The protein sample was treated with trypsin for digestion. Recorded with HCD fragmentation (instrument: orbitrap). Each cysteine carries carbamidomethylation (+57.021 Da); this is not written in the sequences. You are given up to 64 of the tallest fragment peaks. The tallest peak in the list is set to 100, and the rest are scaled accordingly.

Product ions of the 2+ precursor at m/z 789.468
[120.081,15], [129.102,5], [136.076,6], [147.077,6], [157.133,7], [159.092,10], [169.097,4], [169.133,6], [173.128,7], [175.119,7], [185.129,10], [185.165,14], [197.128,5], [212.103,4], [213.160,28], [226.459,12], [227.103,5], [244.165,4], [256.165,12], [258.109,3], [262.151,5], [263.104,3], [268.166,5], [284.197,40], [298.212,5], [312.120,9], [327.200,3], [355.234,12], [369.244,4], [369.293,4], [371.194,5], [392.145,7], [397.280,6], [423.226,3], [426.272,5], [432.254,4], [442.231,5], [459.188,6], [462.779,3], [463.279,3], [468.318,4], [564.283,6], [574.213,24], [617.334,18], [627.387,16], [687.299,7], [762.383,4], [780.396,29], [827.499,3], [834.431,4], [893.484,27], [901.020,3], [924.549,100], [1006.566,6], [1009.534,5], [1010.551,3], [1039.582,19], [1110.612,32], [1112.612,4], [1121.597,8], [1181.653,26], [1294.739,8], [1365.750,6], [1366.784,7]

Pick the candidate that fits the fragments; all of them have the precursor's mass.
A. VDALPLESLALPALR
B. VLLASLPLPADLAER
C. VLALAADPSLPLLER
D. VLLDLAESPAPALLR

C, which is VLALAADPSLPLLER.

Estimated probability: 99%
Assignments: y8 at 924.549, b3 at 284.197, y10 at 1110.612, b2 at 213.160, y11 at 1181.653, y9 at 1039.582, y5 at 627.387, a2 at 185.165, int(ALA) at 256.165, int(LA) at 185.129, y12 at 1294.739, int(LA-28) at 157.133, y1 at 175.119, b4 at 397.280, int(LAL) at 298.212, int(LAAD) at 371.194, b5 at 468.318, int(ALAA) at 327.200, y7 at 827.499, int(AAD) at 258.109, y8^2+i at 463.279, y8^2 at 462.779